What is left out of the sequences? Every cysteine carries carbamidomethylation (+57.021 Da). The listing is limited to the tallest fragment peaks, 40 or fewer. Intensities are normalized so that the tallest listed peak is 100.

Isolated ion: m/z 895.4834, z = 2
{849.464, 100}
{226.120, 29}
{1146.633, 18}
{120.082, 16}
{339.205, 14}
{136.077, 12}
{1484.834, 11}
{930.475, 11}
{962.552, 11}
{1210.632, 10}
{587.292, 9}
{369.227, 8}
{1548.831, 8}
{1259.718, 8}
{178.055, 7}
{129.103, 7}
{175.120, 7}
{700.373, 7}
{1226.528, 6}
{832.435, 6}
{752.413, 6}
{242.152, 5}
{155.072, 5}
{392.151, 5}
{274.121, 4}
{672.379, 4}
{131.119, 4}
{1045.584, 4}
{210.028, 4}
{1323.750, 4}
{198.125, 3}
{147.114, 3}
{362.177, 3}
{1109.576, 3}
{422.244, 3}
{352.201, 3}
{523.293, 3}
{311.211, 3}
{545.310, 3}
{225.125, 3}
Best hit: LQPQITM[+15.9949]IPPSAQPPR
Posterior probability: 0.99
Explained intensity: 73% | Bond coverage: 9 of 15 | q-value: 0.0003 | Observed mass: 1788.952 Da
Ions assigned: 175.12 (y1), 369.23 (y3), 752.41 (y7), 849.46 (y8), 962.55 (y9), 1109.58 (y10), 1210.63 (y11), 1548.83 (y14), 242.15 (b2), 339.21 (b3), 352.20 (y3-NH3), 832.44 (y8-NH3), 1045.58 (y10-CH4SO), 1146.63 (y11-CH4SO), 1259.72 (y12-CH4SO), 1484.83 (y14-CH4SO), 225.13 (b2-NH3), 311.21 (a3), 198.13 (internal-QP-CO), 226.12 (internal-QP), 362.18 (internal-ITM[+15.9949]), 587.29 (internal-PQITM[+15.9949]), 700.37 (internal-PQITM[+15.9949]I)

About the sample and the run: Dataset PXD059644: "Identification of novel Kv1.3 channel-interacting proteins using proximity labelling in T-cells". The origin of the sample is Homo sapiens. Sample details: strain: Jurkat clone E6-1; material: cells; medium: RPMI-1640 with 10% FBS. Digestion was done with trypsin. Instrument for these spectra: Q Exactive. Where isotope peaks gave a fragment's charge, it was converted to its singly charged m/z.